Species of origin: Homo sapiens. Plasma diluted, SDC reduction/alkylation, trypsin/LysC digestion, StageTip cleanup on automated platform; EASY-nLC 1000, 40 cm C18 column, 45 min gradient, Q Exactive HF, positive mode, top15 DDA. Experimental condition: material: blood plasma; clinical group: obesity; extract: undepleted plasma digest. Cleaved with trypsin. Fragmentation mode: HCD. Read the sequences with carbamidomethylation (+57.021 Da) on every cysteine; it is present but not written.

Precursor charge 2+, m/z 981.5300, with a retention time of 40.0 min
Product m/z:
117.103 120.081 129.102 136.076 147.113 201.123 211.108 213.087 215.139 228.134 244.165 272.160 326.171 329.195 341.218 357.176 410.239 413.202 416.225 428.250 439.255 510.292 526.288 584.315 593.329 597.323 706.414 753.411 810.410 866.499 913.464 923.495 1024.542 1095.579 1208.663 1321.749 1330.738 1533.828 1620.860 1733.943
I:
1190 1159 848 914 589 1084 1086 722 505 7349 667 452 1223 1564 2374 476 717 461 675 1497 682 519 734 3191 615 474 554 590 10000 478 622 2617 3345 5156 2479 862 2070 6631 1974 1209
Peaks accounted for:
329.195: y3
416.225: y4
584.315: y6
810.410: y8
923.495: y9
1024.542: y10
1095.579: y11
1208.663: y12
1321.749: y13
1533.828: y15
1620.860: y16
1733.943: y17
228.134: b2
341.218: b3
428.250: b4
753.411: b7
866.499: b8
211.108: b2-NH3
410.239: b4-H2O
201.123: int LS
213.087: int PD
215.139: int TL
326.171: int PDL
413.202: int LSPD
439.255: int PDLL
510.292: int PDLLA
Rank 1: VQLSPDLLATLPEPASPGR with an M+1 precursor
Probability: 90%
Alternatives: nothing close
Formula: C87H145N23O28
Monoisotopic mass: 1960.0629 Da
Bonds covered: 12 of 18
Protein match: Hepatocyte growth factor activator serine protease (HGFAC, Q04756)
Location: 373-391
Residues the ladder does not order: V1-Q2, P5-D6, P12-E13, P14-A15, P17-R19